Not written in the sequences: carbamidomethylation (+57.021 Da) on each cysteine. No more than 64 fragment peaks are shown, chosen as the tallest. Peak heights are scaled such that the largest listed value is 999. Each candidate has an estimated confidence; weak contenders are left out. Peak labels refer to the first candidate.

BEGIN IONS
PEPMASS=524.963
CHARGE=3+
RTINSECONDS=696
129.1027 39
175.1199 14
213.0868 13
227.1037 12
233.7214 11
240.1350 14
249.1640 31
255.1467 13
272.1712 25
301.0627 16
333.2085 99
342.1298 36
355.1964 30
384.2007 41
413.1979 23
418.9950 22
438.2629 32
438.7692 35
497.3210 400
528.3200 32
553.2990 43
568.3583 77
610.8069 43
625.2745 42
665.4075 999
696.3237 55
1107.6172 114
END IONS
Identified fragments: y1 175.1199; int PD 213.0868; int PE 227.1037; y4 2+ 249.1640; y2-NH3 255.1467; y2 272.1712; y6 2+ 333.2085; int PDE 342.1298; int PEK 355.1964; y8-H2O 2+ 438.2629; y4 497.3210; y10 2+ 553.2990; y5 568.3583; y6 665.4075; int PEKPDE 696.3237
Leading candidate: LPEKPDEVPAPKPR 0.90
Molecular formula: C71H117N19O21 | Calculated monoisotopic mass: 1571.8671 Da | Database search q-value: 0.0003 | Protein match: Corepressor complex CRC230 (BN1205_106750, A0A0F7V117) | Location: 1311-1324 | Protein's organism: Toxoplasma gondii | Precursor neutral mass: 1571.867 Da | Order not shown by the fragments: L1-K4, P5-V8, P11-K12

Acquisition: The study's record names Toxoplasma gondii RH and Toxoplasma gondii PRU. Anti-FLAG M2 affinity purification of HA-Flag-MORC from parasite extracts, FLAG peptide elution, optional Superose 6 size exclusion, gel bands excised, in-gel trypsin digestion, nanoLC C18 25-min gradient, Orbitrap Velos Pro (RH) or Q Exactive Plus (Pru) MS/MS. Sample conditions: genotype: HA-Flag-tagged MORC, ku80 knockout; material: parasite cell extract, affinity purified eluate gel band; treatment: anti-FLAG pull-down of MORC. Proteins were subjected to digestion with trypsin.